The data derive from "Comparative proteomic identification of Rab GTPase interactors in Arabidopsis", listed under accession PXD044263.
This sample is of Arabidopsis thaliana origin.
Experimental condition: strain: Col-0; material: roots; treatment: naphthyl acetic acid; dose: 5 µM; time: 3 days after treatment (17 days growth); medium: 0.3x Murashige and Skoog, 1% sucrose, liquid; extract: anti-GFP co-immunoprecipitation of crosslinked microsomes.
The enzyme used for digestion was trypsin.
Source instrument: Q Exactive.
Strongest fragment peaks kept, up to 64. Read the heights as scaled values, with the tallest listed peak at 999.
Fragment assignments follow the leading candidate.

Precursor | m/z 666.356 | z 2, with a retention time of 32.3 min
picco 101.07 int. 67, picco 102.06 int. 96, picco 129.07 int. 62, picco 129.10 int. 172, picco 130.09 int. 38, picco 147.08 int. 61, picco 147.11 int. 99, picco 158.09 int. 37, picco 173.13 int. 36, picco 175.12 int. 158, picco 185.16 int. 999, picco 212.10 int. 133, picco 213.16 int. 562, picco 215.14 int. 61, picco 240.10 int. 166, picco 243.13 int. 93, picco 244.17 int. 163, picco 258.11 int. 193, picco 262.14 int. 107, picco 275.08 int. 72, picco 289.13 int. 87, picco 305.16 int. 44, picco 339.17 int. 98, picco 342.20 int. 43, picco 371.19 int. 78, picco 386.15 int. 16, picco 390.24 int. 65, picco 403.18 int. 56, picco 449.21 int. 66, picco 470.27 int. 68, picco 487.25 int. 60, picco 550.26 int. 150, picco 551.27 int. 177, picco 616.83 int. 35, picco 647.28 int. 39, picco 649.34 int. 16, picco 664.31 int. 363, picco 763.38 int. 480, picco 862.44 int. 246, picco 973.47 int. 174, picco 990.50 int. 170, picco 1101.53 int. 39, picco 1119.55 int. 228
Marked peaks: 101.07 -> Imm-Q, 102.06 -> Imm-E, 129.10 -> y1-H2O, 130.09 -> y1-NH3, 147.11 -> y1, 185.16 -> a2, 213.16 -> b2, 215.14 -> int(LE-CO), 240.10 -> int(EQ-H2O), 243.13 -> int(LE), 258.11 -> int(EQ), 262.14 -> y2, 275.08 -> int(NC(+57.02)), 289.13 -> int(C(+57.02)K), 342.20 -> b3, 371.19 -> int(LEQ), 390.24 -> y3, 403.18 -> int(NC(+57.02)K), 470.27 -> b4, 487.25 -> y8-NH3++, 550.26 -> y4, 551.27 -> y9-H2O++, 647.28 -> y5-NH3, 664.31 -> y5, 763.38 -> y6, 862.44 -> y7, 973.47 -> y8-NH3, 990.50 -> y8, 1101.53 -> y9-H2O, 1119.55 -> y9
Possible sequences:
  VLEQVVNC(+57.02)KDK	99%
Modified residues: carbamidomethylation on C8; Chemical formula: C56H98N16O19S; Monoisotopic mass: 1330.6915 Da; Explained intensity: 85%; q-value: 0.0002; Measured neutral mass: 1330.697 Da; Residues whose order the peaks leave open: V1-L2